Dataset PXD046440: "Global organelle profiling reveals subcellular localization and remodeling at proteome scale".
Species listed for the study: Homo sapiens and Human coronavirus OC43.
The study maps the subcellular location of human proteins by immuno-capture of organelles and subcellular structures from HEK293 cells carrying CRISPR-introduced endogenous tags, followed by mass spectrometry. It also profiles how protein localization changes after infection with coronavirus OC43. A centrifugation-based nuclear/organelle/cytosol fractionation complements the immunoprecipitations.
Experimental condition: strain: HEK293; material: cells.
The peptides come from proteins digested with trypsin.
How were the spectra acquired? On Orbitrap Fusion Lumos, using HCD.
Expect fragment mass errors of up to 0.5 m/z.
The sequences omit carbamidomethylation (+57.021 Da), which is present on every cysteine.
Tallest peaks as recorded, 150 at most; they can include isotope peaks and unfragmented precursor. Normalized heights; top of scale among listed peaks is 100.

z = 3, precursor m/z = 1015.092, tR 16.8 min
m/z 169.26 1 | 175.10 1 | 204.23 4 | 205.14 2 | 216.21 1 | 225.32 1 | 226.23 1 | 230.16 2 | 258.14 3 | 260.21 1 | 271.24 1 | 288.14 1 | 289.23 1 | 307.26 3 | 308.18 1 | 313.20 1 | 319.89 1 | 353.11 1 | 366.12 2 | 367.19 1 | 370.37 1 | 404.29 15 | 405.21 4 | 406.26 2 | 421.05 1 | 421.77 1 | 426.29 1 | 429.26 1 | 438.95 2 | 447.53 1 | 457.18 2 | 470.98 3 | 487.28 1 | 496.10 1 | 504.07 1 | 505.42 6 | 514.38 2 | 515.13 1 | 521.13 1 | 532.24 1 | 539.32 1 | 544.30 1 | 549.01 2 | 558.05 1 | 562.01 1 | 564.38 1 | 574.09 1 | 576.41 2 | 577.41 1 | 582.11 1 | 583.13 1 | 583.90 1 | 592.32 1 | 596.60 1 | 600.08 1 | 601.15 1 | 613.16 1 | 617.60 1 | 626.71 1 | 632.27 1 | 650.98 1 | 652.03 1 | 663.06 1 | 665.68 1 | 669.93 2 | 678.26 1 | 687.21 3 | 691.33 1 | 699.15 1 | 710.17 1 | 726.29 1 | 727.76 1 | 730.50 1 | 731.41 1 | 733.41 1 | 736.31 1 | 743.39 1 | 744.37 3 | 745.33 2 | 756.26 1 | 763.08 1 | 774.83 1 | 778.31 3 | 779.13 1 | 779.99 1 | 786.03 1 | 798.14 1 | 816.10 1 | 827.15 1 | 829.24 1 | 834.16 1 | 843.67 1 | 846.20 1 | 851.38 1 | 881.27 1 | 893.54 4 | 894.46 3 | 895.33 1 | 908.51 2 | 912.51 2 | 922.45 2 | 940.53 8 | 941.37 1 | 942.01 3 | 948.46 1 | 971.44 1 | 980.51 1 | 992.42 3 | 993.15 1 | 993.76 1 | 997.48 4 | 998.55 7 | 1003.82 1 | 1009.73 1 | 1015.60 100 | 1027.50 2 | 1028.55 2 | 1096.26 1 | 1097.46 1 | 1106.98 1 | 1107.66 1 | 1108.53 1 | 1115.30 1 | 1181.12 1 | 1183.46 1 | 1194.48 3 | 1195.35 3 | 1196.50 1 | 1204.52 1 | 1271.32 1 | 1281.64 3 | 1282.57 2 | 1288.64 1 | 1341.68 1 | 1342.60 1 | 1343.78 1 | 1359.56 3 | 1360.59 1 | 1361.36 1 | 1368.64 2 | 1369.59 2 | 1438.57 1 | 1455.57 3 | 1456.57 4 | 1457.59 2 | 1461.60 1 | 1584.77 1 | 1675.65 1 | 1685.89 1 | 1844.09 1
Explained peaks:
ion	m/z
y2 +CK	307.26
y3 +P	404.29
y4 +T	505.42
y5 +A	576.41
y6 +D	691.33
y7 +S	778.31
y8 +D	893.54
y9 +V	992.42
y10 +D	1107.66
y11 +S	1194.48
y12 +S	1281.64
y13 +S	1368.64
y14 +S	1455.57
b2 +HS	225.32
b4 +SN	426.29
b7 +SSS	687.21
b8 +G	744.37
b10 +PV	940.53
b10²⁺	470.98
b11 +S	1027.50
b11²⁺	514.38
b12²⁺ +S	558.05
b14 +SS	1288.64
b15 +A	1359.56
b18 +TQS	1675.65
y4-H2O	487.28
b8-H2O	726.29
b12-NH3	1097.46
b15-H2O	1341.68
a10	912.51
y3 13C	405.21
y7 13C	779.13
b10 13C	941.37
b11 13C	1028.55
y12 13C	1282.57
b15-H2O 13C	1342.60
b15 13C	1360.59
y13 13C	1369.59
Best hit: HSSNSSSGPVSSSSATQSSSSDVDSDATPCK
Certainty: 0.99
PTMs: only the fixed ones
Calculated mass: 3042.2592 Da
Cleavages seen: 22 of 30
Measured neutral mass: 3042.254 Da
Stretches of unproven order: H1-S2, S3-N4, P9-V10, T16-Q17, C30-K31